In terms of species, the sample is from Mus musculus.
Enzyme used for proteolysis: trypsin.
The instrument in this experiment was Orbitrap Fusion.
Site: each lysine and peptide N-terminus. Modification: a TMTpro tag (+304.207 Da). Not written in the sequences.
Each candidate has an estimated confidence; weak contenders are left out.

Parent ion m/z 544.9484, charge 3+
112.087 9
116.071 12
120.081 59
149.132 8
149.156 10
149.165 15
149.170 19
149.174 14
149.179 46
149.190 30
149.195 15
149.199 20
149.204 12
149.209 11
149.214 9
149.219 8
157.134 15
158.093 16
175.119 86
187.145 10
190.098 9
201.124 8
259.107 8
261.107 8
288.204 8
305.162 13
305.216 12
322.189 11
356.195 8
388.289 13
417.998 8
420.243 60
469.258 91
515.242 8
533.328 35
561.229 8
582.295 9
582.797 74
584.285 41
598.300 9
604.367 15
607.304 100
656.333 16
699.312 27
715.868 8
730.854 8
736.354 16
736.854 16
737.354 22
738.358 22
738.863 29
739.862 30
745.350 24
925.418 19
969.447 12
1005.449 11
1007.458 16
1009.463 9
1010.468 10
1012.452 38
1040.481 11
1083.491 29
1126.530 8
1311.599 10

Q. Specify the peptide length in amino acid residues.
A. Residues: 11.

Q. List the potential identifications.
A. DLASSRDDFFR
Confidence: 0.99

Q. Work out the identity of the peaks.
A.
112.087  Imm-R-NH3
120.081  Imm-F
158.093  y1-NH3+
175.119  y1+
305.162  y2-NH3+
305.216  whole tag
322.189  y2+
420.243  b1+
469.258  y3+
515.242  y8++
533.328  b2+
582.797  b8++
584.285  y4+
598.300  y10-H2O++
604.367  b3+
607.304  y10++
656.333  b9++
699.312  y5+
925.418  y7-NH3+
1012.452  y8-NH3+
1083.491  y9-NH3+